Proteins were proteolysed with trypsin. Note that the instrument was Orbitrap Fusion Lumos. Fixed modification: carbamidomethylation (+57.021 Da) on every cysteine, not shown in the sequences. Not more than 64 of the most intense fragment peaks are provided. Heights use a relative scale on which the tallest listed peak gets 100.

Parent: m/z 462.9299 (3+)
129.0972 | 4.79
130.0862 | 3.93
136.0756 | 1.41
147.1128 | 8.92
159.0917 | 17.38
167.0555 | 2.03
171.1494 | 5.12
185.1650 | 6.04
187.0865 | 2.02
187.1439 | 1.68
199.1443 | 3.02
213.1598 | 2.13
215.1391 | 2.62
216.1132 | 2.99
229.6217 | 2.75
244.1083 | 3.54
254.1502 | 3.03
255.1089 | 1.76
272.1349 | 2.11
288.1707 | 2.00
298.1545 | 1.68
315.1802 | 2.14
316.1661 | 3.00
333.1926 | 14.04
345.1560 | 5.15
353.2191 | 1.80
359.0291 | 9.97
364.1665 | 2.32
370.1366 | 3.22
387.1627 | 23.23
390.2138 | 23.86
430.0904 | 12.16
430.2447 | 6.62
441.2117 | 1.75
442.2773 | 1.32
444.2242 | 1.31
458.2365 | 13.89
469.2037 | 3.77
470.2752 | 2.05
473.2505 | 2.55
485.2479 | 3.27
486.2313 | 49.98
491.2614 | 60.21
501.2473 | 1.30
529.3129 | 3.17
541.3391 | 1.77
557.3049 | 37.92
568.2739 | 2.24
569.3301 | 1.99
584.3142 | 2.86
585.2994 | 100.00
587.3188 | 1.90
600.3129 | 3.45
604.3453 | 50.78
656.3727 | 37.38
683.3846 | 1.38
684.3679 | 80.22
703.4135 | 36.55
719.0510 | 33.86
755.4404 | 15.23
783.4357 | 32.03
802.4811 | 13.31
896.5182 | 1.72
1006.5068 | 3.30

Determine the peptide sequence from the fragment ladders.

Precursor: m/z 462.9299; charge: 3+; neutral mass: 1385.768 Da.

We read the y series from the C-terminus, starting from water plus a proton (19.018):
y1 147.1128: +128.0950 = K
y2 333.1926: +186.0798 = W
y3 390.2138: +57.0212 = G
y4 491.2614: +101.0476 = T
y5 604.3453: +113.0839 = L/I
y6 703.4135: +99.0682 = V
y7 802.4811: +99.0676 = V
From the final y ion to the whole peptide (MH+): 584.29 = a gap, not read here

b ions read from the N-terminal end; the starting point is a proton (1.007):
b2 272.1349: +271.1276 = possibly D + R (order not shown)
b3 387.1627: +115.0278 = D
b4 486.2313: +99.0686 = V
b5 585.2994: +99.0681 = V
b6 684.3679: +99.0685 = V
b7 783.4357: +99.0678 = V
b8 896.5182: +113.0825 = L/I

That gives {271.1276}DVVVVLTGWK; these steps do not settle the rest. Each L may be isoleucine.

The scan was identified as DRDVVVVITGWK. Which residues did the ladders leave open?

271.1276: DR, 271.128 by calculation
The peptide's calculated mass is 1385.767 Da.

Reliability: almost certain
Ion assignments: 130.0862 = y1-NH3, 147.1128 = y1, 159.0917 = Imm-W, 171.1494 = internal-VV-CO, 185.1650 = internal-VI-CO, 187.1439 = internal-IT-CO, 199.1443 = internal-VV, 213.1598 = internal-VI, 215.1391 = internal-IT, 216.1132 = internal-GW-CO, 244.1083 = internal-GW, 255.1089 = b2-NH3, 272.1349 = b2, 315.1802 = y2-H2O, 316.1661 = y2-NH3, 333.1926 = y2, 345.1560 = internal-TGW, 370.1366 = b3-NH3, 387.1627 = b3, 390.2138 = y3, 442.2773 = y8-H2O++, 458.2365 = a4, 469.2037 = b4-NH3, 470.2752 = internal-RDVV, 473.2505 = y4-H2O, 486.2313 = b4, 491.2614 = y4, 557.3049 = a5, 568.2739 = b5-NH3, 585.2994 = b5, 587.3188 = y5-NH3, 604.3453 = y5, 656.3727 = a6, 684.3679 = b6, 703.4135 = y6, 755.4404 = a7, 783.4357 = b7, 802.4811 = y7, 896.5182 = b8